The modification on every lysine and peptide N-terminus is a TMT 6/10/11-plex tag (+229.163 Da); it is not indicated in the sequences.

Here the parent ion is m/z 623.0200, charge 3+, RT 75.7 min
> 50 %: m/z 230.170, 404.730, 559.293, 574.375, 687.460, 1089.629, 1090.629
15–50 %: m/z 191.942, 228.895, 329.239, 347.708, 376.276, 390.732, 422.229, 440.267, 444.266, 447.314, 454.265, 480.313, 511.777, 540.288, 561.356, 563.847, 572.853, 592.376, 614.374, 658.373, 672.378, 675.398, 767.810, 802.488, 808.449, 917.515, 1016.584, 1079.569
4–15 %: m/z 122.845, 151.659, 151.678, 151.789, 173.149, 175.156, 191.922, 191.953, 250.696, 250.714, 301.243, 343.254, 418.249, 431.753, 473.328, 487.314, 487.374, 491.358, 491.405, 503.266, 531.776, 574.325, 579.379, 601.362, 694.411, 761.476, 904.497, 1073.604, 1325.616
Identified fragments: 230.170 cleaved tag; 343.254 b1; 347.708 b4²⁺; 376.276 y1; 404.730 b5²⁺; 447.314 y2; 454.265 b6²⁺; 480.313 b2; 503.266 b7-NH3²⁺; 511.777 b7²⁺; 531.776 b8-NH3²⁺; 540.288 b8²⁺; 561.356 y3; 579.379 b3; 658.373 y4-NH3; 675.398 y4; 694.411 b4; 808.449 b5; 1079.569 b8
Candidates:
- IHVDNVDGLNNAK - 0.99
Modified residues: only the fixed ones
Calculated mass: 1866.0365 Da
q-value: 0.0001
Protein's organism: Lacticaseibacillus rhamnosus
Measured neutral mass: 1866.038 Da
Residues whose order the peaks leave open: none

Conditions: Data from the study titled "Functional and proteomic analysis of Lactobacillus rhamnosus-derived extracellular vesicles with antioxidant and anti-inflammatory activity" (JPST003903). The material is from Lacticaseibacillus rhamnosus. Sample conditions: strain: BS-Pro-8 (KCTC 15876BP); material: bacterial vesicles (extracellular vesicles and cell-derived vesicles, pooled); method: TMT 6-plex, nano-LC C18, Orbitrap Exploris 480; tmt channels: extracellular vesicles and cell-derived vesicles. Protease used: trypsin. Fragmentation was done with HCD.